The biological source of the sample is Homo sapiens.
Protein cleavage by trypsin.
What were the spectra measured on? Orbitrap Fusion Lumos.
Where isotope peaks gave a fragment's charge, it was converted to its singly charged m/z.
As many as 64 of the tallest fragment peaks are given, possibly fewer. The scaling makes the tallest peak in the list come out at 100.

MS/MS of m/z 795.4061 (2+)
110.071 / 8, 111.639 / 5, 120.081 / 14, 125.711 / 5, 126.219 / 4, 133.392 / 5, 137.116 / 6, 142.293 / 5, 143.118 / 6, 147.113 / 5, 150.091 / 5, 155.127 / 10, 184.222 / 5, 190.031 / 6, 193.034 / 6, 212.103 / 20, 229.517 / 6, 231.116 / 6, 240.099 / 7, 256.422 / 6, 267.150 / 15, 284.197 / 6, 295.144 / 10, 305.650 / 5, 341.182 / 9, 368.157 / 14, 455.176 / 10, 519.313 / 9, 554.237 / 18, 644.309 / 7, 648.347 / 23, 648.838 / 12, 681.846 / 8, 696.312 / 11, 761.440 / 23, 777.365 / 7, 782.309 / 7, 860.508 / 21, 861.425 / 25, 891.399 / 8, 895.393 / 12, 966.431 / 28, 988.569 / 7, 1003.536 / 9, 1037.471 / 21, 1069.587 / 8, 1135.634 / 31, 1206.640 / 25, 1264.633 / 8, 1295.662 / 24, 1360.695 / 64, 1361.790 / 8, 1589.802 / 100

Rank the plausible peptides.
FFC(cam)FQVLEHQVK(+8)
Estimated confidence: 99%

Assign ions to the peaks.
1589.802 (parent), 1135.634 (y9), 1295.662 (y10), 761.440 (y6), 860.508 (y7), 267.150 (a2), 120.081 (imm(F)), 295.144 (b2), 155.127 (y1), 455.176 (b3), 519.313 (y4), 110.071 (imm(H)), 988.569 (y8), 137.116 (y1-H2O)

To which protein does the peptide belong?
Exportin-T (XPOT, O43592), residues 54 to 65.

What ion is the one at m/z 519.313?
The peak at m/z 519.313 is assigned to y4, which represents the last 4 residues (HQVK), charge 1+.